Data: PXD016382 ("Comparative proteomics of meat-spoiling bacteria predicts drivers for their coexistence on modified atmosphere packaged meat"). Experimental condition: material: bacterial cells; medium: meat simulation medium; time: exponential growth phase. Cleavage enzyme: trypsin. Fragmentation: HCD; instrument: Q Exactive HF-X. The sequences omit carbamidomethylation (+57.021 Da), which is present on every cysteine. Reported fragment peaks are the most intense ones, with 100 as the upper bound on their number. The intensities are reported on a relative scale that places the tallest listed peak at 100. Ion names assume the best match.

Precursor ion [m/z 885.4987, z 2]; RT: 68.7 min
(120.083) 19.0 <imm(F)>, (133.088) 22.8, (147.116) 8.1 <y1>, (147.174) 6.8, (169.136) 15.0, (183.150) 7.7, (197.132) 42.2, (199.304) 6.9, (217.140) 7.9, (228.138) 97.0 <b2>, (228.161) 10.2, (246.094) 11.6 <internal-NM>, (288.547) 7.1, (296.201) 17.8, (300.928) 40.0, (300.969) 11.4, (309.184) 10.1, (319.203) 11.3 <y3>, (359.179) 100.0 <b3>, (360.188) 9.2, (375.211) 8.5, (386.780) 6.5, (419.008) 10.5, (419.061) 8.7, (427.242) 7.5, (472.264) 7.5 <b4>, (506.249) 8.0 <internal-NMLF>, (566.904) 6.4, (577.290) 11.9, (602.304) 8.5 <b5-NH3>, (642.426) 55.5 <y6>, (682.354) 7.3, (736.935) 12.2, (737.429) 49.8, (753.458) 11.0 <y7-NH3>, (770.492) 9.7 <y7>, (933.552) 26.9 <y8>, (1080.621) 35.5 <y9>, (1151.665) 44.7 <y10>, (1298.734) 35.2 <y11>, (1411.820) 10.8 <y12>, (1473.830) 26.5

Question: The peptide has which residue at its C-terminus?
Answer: K = lysine.

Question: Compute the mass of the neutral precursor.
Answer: 1768.983 Da, i.e. (m/z − 1.00728) × 2.

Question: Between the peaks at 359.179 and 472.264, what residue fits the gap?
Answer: The gap is 113.085, which matches leucine or isoleucine (L/I), residue mass 113.084.

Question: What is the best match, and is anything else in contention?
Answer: INMLFAFYQPLLTAK
Reliability: 99%